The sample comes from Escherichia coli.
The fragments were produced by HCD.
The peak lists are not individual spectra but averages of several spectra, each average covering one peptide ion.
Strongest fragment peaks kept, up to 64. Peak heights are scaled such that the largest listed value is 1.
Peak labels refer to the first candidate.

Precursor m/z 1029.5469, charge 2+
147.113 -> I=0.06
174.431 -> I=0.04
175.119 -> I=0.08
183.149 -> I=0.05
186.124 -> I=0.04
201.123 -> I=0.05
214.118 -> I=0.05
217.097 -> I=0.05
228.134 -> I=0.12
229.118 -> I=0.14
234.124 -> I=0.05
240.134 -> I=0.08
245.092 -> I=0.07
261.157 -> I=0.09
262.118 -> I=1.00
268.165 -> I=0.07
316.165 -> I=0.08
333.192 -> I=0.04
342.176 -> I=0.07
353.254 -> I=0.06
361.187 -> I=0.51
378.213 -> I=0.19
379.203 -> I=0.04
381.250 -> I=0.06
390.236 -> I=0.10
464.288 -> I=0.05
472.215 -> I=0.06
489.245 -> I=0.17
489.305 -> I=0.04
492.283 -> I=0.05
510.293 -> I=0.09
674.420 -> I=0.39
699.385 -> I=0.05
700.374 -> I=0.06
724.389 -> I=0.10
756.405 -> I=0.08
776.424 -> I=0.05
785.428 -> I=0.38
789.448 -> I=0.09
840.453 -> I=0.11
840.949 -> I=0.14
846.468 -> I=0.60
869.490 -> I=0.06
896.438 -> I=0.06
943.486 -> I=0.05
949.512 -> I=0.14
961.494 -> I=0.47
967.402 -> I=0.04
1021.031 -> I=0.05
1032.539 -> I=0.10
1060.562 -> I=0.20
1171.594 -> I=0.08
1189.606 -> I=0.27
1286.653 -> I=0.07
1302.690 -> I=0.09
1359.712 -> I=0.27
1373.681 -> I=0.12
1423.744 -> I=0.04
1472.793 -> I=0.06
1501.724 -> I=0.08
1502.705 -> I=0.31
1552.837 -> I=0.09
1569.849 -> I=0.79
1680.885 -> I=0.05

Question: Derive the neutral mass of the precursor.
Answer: 2057.079 Da, which is the difference m/z − 1.00728 multiplied by 2.

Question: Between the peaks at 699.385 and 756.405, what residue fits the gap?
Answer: Gap 57.020: glycine (G), residue mass 57.021.

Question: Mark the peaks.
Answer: 147.11 [y(1) +K] | 390.24 [y(4) +SGV] | 489.31 [y(5) +V] | 674.42 [y(7) +GK] | 789.45 [y(8) +N[Deamidated]] | 846.47 [y(9) +G] | 961.49 [y(10) +N[Deamidated]] | 1060.56 [y(11) +V] | 1189.61 [y(12) +E] | 1302.69 [y(13) +I] | 1359.71 [y(14) +G] | 1472.79 [y(15) +L] | 262.12 [b(2) +FN] | 361.19 [b(3) +V] | 489.25 [b(4) +Q] | 699.39 [b(6) +PL] | 756.41 [b(7) +G] | 869.49 [b(8) +I] | 943.49 [y(10)-H2O] | 1171.59 [y(12)-H2O] | 1680.89 [y(17)-NH3] | 840.45 [y(17)-H2O++] | 840.95 [y(17)-NH3++] | 245.09 [b(2)-NH3] | 472.22 [b(4)-NH3] | 234.12 [a(2)] | 333.19 [a(3)] | 1021.03 [parent-NH3++] | 186.12 [int GK] | 201.12 [int EV-CO] | 214.12 [int NV] | 228.13 [int VQ] | 229.12 [int EV] | 268.17 [int PLG] | 342.18 [int NVQ] | 381.25 [int PLGI] | 510.29 [int PLGIE]

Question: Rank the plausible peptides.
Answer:
1) FNVQPLGIEVN[Deamidated]GN[Deamidated]GKVSGVK - 0.99